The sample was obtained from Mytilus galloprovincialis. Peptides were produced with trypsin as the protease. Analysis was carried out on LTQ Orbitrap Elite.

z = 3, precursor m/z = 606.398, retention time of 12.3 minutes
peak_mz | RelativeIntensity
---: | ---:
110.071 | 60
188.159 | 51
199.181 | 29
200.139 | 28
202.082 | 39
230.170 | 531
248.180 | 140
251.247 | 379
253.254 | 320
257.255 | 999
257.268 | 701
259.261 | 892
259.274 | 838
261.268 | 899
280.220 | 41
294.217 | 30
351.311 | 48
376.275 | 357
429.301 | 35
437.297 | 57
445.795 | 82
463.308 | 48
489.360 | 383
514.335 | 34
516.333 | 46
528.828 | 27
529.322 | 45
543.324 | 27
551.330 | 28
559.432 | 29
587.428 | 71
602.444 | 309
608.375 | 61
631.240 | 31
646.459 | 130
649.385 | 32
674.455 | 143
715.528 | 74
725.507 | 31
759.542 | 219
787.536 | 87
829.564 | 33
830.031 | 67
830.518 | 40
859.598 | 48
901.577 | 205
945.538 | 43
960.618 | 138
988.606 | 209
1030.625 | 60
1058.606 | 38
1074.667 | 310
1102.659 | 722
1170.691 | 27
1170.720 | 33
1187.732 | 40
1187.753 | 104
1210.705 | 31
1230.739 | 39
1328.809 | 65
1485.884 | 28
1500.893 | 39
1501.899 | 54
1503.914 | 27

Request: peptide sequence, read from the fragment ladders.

The precursor is at m/z 606.398, its charge is 3+, and its neutral mass is 1816.172 Da.

The y ladder begins at 19.018 (water plus a proton) and is read from the C-terminus:
y1 376.275: +357.257 = K(+229.16)
y2 489.360: +113.085 = L/I
y3 602.444: +113.084 = L/I
y4 715.528: +113.084 = L/I
y5 829.564: +114.036 = N
y(n) 1230.739: +401.175 = a gap (residues unknown)
Between the last y ion and the whole peptide (MH+): 586.44 = K(+229.16) with the terminal +229.16

b ladder from the N-terminus, baseline proton = 1.007:
b1 587.428: +586.421 = K(+229.16) with the terminal +229.16
b2 674.455: +87.027 = S
b3 787.536: +113.081 = L/I
b4 901.577: +114.041 = N
b5 988.606: +87.029 = S
b6 1102.659: +114.053 = N
b8 1328.809: +226.150 = tentatively L/I + L/I
How far from the last b ion to MH+ minus water? 470.36 = tentatively K(+229.16) + L/I, order unknown

The matched sequence, [TMT6plex]-K[TMT6plex]SINSNILLK[TMT6plex], has a theoretical mass of 1816.175 Da. Note that the steps do not separate L from I.

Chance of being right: 0.99
Fragment assignments: whole tag (230.17), b1^2 (294.22), y1 (376.28), y2 (489.36), b6-17^2 (543.32), a1 (559.43), b1 (587.43), y3 (602.44), b7^2 (608.38), a2 (646.46), b2 (674.46), y4 (715.53), a3 (759.54), b3 (787.54), y5 (829.56), b4 (901.58), a5 (960.62), b5 (988.61), a6 (1074.67), b6 (1102.66), y9 (1230.74), b8 (1328.81)